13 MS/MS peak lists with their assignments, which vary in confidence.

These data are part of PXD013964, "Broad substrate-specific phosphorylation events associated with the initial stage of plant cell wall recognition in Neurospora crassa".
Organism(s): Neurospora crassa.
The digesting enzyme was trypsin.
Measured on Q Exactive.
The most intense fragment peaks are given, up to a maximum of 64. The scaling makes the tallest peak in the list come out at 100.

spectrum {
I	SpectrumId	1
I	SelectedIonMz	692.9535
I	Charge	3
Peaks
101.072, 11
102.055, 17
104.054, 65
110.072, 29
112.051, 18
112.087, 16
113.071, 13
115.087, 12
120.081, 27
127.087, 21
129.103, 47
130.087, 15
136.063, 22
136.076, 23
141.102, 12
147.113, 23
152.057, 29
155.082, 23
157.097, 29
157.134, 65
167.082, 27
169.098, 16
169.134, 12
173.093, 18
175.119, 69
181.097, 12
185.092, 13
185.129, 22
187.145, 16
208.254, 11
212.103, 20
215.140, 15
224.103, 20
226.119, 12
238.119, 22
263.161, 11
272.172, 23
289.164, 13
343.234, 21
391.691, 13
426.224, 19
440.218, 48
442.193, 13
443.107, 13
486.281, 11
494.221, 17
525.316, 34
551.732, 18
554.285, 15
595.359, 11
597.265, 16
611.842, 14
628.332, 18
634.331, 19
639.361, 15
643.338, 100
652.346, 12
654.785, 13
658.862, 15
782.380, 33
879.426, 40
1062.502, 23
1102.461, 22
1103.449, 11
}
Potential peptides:
- VGMGPSAADMGGS[+79.9663]PPMQHNR, probability 99%
Fragment annotation:
175.119  y1
104.054  imm M
440.218  y7^2+
129.103  a2
879.426  y7
782.380  y6
110.072  imm H
157.097  b2
1062.502  y10-H3PO4
426.224  y3
494.221  int PMQH
112.087  imm R-NH3
597.265  y11-H3PO4^2+
554.285  y4
289.164  y2
654.785  y12-H3PO4^2+
391.691  y6^2+
442.193  int PSAAD
1103.449  y9
101.072  imm Q

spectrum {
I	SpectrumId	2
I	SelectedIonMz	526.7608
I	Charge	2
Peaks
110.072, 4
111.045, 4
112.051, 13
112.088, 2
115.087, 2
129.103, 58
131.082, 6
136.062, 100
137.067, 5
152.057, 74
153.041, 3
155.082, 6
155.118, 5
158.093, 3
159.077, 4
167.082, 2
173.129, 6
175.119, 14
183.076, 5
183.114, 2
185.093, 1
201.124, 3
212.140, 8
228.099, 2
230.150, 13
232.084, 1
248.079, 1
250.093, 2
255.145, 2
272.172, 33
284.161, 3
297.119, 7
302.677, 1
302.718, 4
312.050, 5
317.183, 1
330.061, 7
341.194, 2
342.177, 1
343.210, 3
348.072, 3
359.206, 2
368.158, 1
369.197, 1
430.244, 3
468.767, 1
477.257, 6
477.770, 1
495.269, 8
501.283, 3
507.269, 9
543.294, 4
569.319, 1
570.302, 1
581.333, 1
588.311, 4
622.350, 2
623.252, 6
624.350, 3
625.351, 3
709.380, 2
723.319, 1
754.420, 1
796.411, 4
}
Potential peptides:
- LST[+79.9663]KPSSPR, probability 65%
- LSTKPS[+79.9663]SPR, probability 20%
- LS[+79.9663]TKPSSPR, probability 5%
- LSTKPSS[+79.9663]PR, probability 5%
Fragment annotation for the first candidate:
272.172  y2
175.119  y1
173.129  a2
543.294  y5
201.124  b2
284.161  b3-H3PO4
158.093  y1-NH3
341.194  y3-H2O
359.206  y3
255.145  y2-NH3
112.088  imm R-NH3
183.114  b2-H2O
754.420  y7-H3PO4
477.770  precursor-H3PO4^2+
342.177  y3-NH3

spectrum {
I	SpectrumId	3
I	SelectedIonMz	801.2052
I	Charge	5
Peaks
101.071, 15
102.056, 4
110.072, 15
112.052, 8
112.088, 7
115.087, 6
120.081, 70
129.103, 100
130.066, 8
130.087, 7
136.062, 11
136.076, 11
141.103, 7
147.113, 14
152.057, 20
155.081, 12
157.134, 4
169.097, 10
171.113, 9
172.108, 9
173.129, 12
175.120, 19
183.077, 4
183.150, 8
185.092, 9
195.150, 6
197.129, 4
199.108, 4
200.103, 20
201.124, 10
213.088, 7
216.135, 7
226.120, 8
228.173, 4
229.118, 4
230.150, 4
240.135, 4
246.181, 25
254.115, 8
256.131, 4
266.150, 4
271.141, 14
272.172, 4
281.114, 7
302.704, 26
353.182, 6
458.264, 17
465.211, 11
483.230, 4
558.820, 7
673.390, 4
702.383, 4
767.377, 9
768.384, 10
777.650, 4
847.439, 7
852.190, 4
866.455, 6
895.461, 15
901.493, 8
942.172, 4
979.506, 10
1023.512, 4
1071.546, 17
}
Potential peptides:
- QAAQTVADVKS[+79.9663]PVQQTKPSPAPTSTTADSKVESKPDVK, probability 60%
- QAAQT[+79.9663]VADVKSPVQQTKPSPAPTSTTADSKVESKPDVK, probability 15%
- QAAQTVADVKSPVQQT[+79.9663]KPSPAPTSTTADSKVESKPDVK, probability 10%
- QAAQTVADVKSPVQQTKPS[+79.9663]PAPTSTTADSKVESKPDVK, probability 5%
Fragment annotation for the first candidate:
129.103  y1-H2O
246.181  y2
200.103  b2
458.264  y4
1071.546  b20^2+
101.071  a1
895.461  y17^2+
271.141  b3
147.113  y1
979.506  b18^2+
767.377  b8-H2O
172.108  a2
901.493  y8
254.115  b3-NH3
130.087  y1-NH3
558.820  y10^2+
353.182  int PSPA
673.390  y6
256.131  int SPA
183.077  b2-NH3
702.383  y13^2+
102.056  imm E
228.173  y2-H2O
266.150  int PAP

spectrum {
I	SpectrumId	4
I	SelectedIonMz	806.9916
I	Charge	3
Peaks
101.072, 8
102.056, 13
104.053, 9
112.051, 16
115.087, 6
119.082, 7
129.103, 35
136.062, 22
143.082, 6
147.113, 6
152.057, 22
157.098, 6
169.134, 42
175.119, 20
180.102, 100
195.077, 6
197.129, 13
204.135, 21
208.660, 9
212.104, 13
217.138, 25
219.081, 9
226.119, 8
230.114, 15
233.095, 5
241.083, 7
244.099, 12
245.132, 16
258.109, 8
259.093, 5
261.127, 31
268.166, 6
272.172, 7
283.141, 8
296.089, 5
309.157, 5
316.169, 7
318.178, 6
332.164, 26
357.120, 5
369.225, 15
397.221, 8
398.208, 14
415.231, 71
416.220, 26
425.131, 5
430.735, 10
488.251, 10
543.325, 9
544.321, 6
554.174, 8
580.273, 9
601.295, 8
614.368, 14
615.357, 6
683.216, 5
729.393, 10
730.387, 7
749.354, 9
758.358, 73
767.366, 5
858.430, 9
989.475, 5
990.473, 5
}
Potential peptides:
- LM[+15.9949]AATQEES[+79.9663]DEEMEDAKPNGK, probability 65%
- LM[+15.9949]AAT[+79.9663]QEESDEEMEDAKPNGK, probability 25%
- LMAATQEES[+79.9663]DEEM[+15.9949]EDAKPNGK, probability 5%
Fragment annotation for the first candidate:
415.231  y4
129.103  y1-H2O
261.127  b2
332.164  b3
204.135  y2
398.208  y4-NH3
614.368  y6
102.056  imm E
197.129  b2-CH4SO
729.393  y7
104.053  imm M
543.325  y5
858.430  y8
101.072  imm Q
397.221  y4-H2O
147.113  y1
318.178  y3
268.166  b3-CH4SO
990.473  y9 13C
989.475  y9

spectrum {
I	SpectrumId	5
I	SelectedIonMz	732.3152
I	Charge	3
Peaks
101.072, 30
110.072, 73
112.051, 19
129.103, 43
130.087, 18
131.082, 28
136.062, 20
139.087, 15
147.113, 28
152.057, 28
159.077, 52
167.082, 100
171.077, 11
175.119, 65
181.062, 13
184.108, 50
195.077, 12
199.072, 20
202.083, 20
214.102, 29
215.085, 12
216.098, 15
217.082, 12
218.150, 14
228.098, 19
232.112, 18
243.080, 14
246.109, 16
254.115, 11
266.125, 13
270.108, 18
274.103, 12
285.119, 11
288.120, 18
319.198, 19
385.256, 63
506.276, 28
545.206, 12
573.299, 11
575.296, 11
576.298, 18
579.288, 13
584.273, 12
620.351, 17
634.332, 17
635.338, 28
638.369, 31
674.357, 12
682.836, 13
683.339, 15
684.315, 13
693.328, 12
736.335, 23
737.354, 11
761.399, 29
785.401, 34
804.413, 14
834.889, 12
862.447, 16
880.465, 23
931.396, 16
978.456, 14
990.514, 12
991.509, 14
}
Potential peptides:
- TGSTT[+79.9663]PS[+79.9663]AGRSLDLDQETAK, probability 35%
- TGSTT[+79.9663]PSAGRS[+79.9663]LDLDQETAK, probability 30%
- TGST[+79.9663]TPS[+79.9663]AGRSLDLDQETAK, probability 5%
- TGST[+79.9663]TPSAGRS[+79.9663]LDLDQETAK, probability 5%
- anything else, probability 25%
Fragment annotation for the first candidate:
159.077  b2
129.103  y1-H2O
785.401  y15-H3PO4^2+
101.072  imm Q
131.082  a2
147.113  y1
319.198  y3
228.098  b3-H2O
576.298  y5
130.087  y1-NH3
246.109  b3
218.150  y2
804.413  y7

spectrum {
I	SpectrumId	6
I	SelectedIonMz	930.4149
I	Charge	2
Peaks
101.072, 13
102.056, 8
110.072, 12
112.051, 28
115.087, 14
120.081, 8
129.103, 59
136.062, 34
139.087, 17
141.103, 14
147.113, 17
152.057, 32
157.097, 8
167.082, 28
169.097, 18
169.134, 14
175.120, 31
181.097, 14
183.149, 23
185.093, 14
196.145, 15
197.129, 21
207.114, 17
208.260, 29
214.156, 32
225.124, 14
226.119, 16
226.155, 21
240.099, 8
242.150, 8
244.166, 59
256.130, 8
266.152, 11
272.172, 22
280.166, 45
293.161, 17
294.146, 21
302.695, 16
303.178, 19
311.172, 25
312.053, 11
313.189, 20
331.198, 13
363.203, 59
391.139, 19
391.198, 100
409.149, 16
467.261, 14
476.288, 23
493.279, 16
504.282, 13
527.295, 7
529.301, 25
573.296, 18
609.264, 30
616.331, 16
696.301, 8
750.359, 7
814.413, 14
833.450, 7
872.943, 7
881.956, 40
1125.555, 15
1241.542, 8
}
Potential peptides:
- QIS[+79.9663]PLSTS[+79.9663]GNVSPTSPK, probability 25%
- QIS[+79.9663]PLSTSGNVS[+79.9663]PTSPK, probability 20%
- QIS[+79.9663]PLST[+79.9663]SGNVSPTSPK, probability 20%
- QIS[+79.9663]PLS[+79.9663]TSGNVSPTSPK, probability 20%
Fragment annotation for the first candidate:
129.103  y1-H2O
244.166  y2
214.156  a2
311.172  b3-H3PO4
529.301  y5
226.155  y2-H2O
313.189  y3-H2O
391.139  b3-H2O
147.113  y1
616.331  y6
409.149  b3
225.124  b2-NH3
101.072  a1
331.198  y3
242.150  b2
1241.542  y12

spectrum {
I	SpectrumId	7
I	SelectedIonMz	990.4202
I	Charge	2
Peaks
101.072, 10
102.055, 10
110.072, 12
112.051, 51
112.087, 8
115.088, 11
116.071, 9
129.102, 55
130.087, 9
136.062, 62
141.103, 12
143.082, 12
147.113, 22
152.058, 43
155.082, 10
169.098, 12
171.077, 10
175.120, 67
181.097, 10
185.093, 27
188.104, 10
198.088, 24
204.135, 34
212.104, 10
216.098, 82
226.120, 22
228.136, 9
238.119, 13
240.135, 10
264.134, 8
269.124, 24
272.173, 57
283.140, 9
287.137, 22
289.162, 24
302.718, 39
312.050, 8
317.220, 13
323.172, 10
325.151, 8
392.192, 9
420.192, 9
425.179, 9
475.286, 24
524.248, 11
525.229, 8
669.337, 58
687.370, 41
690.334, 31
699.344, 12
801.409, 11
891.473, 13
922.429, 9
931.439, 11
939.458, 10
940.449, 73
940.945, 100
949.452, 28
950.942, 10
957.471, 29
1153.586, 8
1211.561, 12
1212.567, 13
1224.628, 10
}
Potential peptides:
- NTASS[+79.9663]VATLS[+79.9663]SNPDGTLGK, probability 35%
- NTAS[+79.9663]SVATLS[+79.9663]SNPDGTLGK, probability 20%
- NTASS[+79.9663]VATLSS[+79.9663]NPDGTLGK, probability 15%
- NTAS[+79.9663]SVATLSS[+79.9663]NPDGTLGK, probability 10%
- anything else, probability 20%
Fragment annotation for the first candidate:
216.098  b2
129.102  y1-H2O
687.370  y7
204.135  y2
957.471  y10-H3PO4
475.286  y5
198.088  b2-H2O
269.124  b3-H2O
287.137  b3
147.113  y1
317.220  y3
801.409  y8
188.104  a2
130.087  y1-NH3

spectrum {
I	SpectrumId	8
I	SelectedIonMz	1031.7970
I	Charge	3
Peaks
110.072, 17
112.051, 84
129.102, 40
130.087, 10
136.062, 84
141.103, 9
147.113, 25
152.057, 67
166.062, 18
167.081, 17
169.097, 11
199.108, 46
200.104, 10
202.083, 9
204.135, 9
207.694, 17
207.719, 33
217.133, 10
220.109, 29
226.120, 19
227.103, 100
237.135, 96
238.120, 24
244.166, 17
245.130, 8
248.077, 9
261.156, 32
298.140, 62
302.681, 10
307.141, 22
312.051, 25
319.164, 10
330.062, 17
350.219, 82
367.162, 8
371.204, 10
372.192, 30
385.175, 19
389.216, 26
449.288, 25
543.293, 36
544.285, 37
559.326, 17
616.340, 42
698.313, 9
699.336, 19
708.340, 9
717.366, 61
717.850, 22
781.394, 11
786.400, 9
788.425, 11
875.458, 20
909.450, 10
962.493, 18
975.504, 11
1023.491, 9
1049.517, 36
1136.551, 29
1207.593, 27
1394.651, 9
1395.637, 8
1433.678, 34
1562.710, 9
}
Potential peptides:
- VHLVGDSNSNSGSAS[+79.9663]PAPEASSSSATGGIQNK, probability 60%
- VHLVGDSNSNS[+79.9663]GSASPAPEASSSSATGGIQNK, probability 20%
- VHLVGDSNSNSGS[+79.9663]ASPAPEASSSSATGGIQNK, probability 15%
Fragment annotation for the first candidate:
237.135  b2
350.219  b3
298.140  int APE
616.340  y6
129.102  y1-H2O
1049.517  y11
1433.678  y15
261.156  y2
372.192  y3-NH3
1136.551  y12
1207.593  y13
389.216  y3
147.113  y1
449.288  b4
875.458  y9
385.175  int PEAS
962.493  y10
110.072  imm H
559.326  y5
788.425  y8
909.450  b9
371.204  y3-H2O
130.087  y1-NH3
1023.491  b10
1562.710  b17-H3PO4
1394.651  b15-H3PO4
708.340  y15-H2O^2+

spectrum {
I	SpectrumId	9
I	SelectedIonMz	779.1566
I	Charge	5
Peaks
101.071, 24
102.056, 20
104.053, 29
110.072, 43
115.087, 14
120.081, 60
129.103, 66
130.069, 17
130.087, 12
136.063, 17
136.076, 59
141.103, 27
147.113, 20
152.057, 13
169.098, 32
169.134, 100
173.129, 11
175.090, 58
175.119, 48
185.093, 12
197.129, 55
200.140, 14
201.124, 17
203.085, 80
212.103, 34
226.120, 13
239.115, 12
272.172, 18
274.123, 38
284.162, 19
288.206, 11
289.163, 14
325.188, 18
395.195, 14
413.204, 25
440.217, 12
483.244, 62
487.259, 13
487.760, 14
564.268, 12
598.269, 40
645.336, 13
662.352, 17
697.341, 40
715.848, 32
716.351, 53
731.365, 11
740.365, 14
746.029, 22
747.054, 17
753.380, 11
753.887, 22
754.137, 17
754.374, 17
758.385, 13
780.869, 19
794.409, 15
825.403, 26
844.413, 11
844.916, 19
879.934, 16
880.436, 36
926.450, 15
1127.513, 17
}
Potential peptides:
- MAAPVSEPNLGGS[+79.9663]PPRNHQAPVQDAYSNTQVDGHNR, probability 65%
- MAAPVS[+79.9663]EPNLGGSPPRNHQAPVQDAYSNTQVDGHNR, probability 20%
- anything else, probability 15%
Fragment annotation for the first candidate:
203.085  b2
483.244  y4
136.076  imm Y
175.090  a2
175.119  y1
110.072  imm H
697.341  y6
598.269  y5
274.123  b3
104.053  imm M
825.403  y7
413.204  y7^2+
101.071  imm Q
102.056  imm E
284.162  int PVS
325.188  int PNL
1127.513  y10
926.450  y8
289.163  y2
440.217  int PVQD
564.268  y10^2+

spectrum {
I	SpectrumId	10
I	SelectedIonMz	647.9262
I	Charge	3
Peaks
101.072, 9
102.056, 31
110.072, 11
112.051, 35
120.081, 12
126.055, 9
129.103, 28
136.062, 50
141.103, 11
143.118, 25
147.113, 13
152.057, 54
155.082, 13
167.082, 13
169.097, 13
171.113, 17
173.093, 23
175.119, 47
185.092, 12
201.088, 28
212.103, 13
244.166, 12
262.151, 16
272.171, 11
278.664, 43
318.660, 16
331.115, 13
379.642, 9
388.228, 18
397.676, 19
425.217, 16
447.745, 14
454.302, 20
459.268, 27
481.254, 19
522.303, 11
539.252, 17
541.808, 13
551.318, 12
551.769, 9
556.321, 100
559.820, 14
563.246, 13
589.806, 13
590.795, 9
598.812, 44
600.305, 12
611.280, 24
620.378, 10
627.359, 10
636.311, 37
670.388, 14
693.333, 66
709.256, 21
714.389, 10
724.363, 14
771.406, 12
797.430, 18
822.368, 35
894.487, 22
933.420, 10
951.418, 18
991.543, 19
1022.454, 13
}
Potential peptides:
- SDS[+79.9663]KAS[+79.9663]AIAEEGPNYSR, probability 45%
- S[+79.9663]DSKAS[+79.9663]AIAEEGPNYSR, probability 35%
- S[+79.9663]DS[+79.9663]KASAIAEEGPNYSR, probability 20%
Fragment annotation for the first candidate:
693.333  y6
175.119  y1
636.311  y5
822.368  y7
102.056  imm E
709.256  b7-H3PO4
951.418  y8
539.252  y4
425.217  y3
262.151  y2
318.660  y5^2+
1022.454  y9

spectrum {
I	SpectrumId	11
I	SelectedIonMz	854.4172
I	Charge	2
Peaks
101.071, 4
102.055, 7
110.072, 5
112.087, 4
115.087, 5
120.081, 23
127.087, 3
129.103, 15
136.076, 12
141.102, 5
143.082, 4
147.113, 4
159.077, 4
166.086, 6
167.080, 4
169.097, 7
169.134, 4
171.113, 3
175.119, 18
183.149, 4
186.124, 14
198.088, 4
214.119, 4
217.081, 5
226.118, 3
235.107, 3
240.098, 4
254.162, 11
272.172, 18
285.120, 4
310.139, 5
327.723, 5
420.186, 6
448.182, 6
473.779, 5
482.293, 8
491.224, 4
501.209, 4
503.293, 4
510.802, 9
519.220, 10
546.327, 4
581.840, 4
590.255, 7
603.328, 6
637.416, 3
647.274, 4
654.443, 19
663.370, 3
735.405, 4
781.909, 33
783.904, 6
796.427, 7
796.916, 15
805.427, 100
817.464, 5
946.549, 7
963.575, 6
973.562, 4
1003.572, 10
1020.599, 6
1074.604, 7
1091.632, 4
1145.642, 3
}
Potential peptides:
- ASGS[+79.9663]YAAGPPDILRPR, probability 65%
- AS[+79.9663]GSYAAGPPDILRPR, probability 35%
Fragment annotation for the first candidate:
805.427  precursor-H3PO4^2+
654.443  y5
272.172  y2
175.119  y1
136.076  imm Y
254.162  y2-H2O
1003.572  y9-NH3
519.220  b6-H3PO4
510.802  y9^2+
482.293  y8^2+
946.549  y8-NH3
1074.604  y10-NH3
590.255  b7-H3PO4
448.182  b5-H3PO4
963.575  y8
1020.599  y9
115.087  int AA-CO
473.779  y8-NH3^2+
310.139  int PPD
1091.632  y10
647.274  b8-H3PO4
546.327  y10^2+
581.840  y11^2+
285.120  b4-H3PO4
143.082  int AA
112.087  imm R-NH3
198.088  b3-H2O
159.077  b2
663.370  y12^2+
226.118  int AGP
637.416  y5-NH3
235.107  int YA
1145.642  y11-NH3

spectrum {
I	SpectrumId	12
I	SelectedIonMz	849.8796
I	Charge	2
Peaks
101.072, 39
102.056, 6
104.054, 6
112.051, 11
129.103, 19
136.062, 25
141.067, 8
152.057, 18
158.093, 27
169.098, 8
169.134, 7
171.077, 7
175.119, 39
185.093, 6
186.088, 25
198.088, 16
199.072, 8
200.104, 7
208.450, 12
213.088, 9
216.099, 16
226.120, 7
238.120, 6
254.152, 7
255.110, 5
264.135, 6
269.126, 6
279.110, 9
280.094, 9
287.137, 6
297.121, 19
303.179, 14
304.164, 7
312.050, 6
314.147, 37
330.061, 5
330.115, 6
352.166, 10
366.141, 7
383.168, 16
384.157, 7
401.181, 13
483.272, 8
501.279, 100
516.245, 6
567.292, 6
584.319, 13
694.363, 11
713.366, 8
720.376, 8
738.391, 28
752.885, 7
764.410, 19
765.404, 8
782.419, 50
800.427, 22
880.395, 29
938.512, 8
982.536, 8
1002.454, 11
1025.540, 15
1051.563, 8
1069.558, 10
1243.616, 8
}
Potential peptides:
- NAQSMSSLPTT[+79.9663]PTQR, probability 85%
- NAQSMSSLPT[+79.9663]TPTQR, probability 5%
Fragment annotation for the first candidate:
501.279  y4
782.419  y7-H3PO4
101.072  imm Q
175.119  y1
314.147  b3
880.395  y7
158.093  a2
186.088  b2
297.121  b3-NH3
216.099  int QS
383.168  b4-H2O
198.088  int QS-H2O
303.179  y2
584.319  y5-H3PO4
401.181  b4
1069.558  y10-H3PO4
483.272  y4-H2O
982.536  y9-H3PO4
384.157  b4-NH3
200.104  int AQ
287.137  int AQS
104.054  imm M
269.126  int AQS-H2O

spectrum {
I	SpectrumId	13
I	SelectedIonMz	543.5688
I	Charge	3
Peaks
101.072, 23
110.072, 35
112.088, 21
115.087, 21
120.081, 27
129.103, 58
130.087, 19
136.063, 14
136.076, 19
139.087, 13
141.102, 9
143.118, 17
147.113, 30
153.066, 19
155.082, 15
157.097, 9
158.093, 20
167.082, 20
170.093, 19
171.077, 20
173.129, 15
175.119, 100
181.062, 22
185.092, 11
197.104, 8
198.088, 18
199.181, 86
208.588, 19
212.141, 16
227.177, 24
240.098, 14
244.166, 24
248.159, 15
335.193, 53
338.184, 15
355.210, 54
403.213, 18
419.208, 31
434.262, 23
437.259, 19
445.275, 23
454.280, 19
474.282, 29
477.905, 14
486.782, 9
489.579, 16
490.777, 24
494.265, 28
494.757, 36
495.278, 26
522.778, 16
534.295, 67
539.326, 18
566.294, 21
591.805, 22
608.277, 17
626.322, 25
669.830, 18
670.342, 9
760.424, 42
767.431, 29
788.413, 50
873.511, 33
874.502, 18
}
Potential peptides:
- QSS[+79.9663]DSGRPM[+15.9949]AIPMR, probability 50%
- QS[+79.9663]SDSGRPMAIPM[+15.9949]R, probability 25%
- QSS[+79.9663]DSGRPMAIPM[+15.9949]R, probability 15%
Fragment annotation for the first candidate:
175.119  y1
534.295  y10-CH4SO^2+
494.265  y8^2+
490.777  y9-CH4SO^2+
101.072  a1
112.088  imm R-NH3
566.294  y10^2+
158.093  y1-NH3
198.088  b2-H2O
403.213  y3
522.778  y9^2+